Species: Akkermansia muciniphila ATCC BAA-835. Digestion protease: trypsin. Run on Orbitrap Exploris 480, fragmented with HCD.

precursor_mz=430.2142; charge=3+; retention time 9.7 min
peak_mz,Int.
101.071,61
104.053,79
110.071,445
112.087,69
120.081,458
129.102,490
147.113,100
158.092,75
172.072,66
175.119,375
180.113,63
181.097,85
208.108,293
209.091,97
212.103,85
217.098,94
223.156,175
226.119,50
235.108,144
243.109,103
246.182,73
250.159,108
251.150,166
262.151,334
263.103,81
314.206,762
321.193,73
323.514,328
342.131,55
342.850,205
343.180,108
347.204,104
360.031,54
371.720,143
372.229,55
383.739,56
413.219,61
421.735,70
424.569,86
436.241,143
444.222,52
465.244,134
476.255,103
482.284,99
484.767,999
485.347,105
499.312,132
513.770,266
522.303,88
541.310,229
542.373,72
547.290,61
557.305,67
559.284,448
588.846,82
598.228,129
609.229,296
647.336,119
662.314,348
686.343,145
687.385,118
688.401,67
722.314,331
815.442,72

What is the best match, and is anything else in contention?
FDPNQKPDTAR
Assignment confidence: confident
Runners-up: nothing close

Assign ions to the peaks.
101.071 (immonium Q), 112.087 (immonium R-NH3), 120.081 (immonium F), 158.092 (y1-NH3), 175.119 (y1), 235.108 (a2), 263.103 (b2), 342.850 (y9³⁺), 347.204 (y3), 444.222 (y4-H2O), 465.244 (y8²⁺), 513.770 (y9²⁺), 559.284 (y5), 687.385 (y6), 815.442 (y7)